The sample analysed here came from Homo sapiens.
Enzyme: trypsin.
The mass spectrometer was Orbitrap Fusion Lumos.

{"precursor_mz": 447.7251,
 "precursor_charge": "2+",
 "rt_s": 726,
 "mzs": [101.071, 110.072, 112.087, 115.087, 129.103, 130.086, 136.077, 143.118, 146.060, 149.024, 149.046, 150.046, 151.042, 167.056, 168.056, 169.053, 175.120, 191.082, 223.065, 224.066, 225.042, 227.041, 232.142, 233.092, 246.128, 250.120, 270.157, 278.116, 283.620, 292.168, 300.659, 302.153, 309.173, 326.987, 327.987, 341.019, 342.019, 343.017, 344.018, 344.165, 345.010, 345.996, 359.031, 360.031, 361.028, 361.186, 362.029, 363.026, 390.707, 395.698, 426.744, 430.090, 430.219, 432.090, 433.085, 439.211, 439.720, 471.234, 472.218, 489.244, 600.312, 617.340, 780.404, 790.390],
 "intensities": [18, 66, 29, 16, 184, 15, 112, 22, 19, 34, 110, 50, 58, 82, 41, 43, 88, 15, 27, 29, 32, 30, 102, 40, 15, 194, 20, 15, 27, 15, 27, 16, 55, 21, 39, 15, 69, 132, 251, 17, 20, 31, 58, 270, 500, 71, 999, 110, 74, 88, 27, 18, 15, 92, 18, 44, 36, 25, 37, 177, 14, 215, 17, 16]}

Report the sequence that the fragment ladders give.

The precursor appears at m/z 447.7251 with charge 2+; its neutral mass is 893.436 Da.

Take water plus a proton (19.018) as the start and read the y series from the C-terminus:
y1 175.120: +156.102 = R
y2 232.142: +57.022 = G
y3 361.186: +129.044 = E
y4 489.244: +128.058 = Q
y5 617.340: +128.096 = K
y6 780.404: +163.064 = Y
End of the y ladder to MH+: 114.04 = N

The matched sequence, NYKQEGR, has a theoretical mass of 893.436 Da.

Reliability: near certain
Peak annotations:
617.340  y5
250.120  a2
489.244  y4
136.077  immonium Y
232.142  y2
175.120  y1
390.707  y6(2+)
361.186  y3
309.173  y5(2+)
439.211  p-NH3(2+)
472.218  y4-NH3
112.087  immonium R-NH3
300.659  y5-NH3(2+)
471.234  y4-H2O
101.071  immonium Q
780.404  y6
278.116  b2
600.312  y5-NH3